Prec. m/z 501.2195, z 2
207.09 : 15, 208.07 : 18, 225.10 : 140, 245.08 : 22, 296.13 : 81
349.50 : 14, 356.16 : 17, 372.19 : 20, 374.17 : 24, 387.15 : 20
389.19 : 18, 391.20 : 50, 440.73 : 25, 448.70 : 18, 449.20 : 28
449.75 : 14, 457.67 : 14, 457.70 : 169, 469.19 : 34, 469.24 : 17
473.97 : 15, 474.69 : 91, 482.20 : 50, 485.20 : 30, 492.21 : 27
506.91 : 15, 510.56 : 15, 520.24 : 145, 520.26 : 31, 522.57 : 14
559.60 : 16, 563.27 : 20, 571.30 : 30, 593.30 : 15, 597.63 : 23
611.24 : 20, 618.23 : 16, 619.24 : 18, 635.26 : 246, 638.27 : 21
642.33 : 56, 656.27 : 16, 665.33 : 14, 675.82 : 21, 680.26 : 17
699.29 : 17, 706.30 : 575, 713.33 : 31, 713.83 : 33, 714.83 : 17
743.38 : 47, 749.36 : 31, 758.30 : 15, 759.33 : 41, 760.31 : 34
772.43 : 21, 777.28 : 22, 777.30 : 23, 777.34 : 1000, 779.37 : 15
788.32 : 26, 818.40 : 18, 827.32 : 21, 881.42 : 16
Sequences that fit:
  SHAADESER (confidence 0.99)
Mods: none
Chemical formula: C38H60N14O18
Mass error: +3.4 ppm
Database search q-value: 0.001
Matched peaks:
ion	m/z
y7	777.34
y6	706.30
y5	635.26
y8²⁺	457.70
y4	520.24
b2	225.10
b3	296.13
b5	482.20
y3	391.20
y7-H2O	759.33
y7-NH3	760.31
p-H2O²⁺	492.21
y3-NH3	374.17
b8	827.32
int AADE	387.15
b6	611.24
y8-H2O²⁺	448.70
b7-H2O	680.26
y5-NH3	618.23
b2-H2O	207.09

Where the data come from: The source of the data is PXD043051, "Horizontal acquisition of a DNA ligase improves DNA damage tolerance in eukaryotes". The sample originates from Adineta vaga. The sample: material: whole animal soluble protein extract. Enzymatic digestion was performed using trypsin. MS used: timsTOF Pro.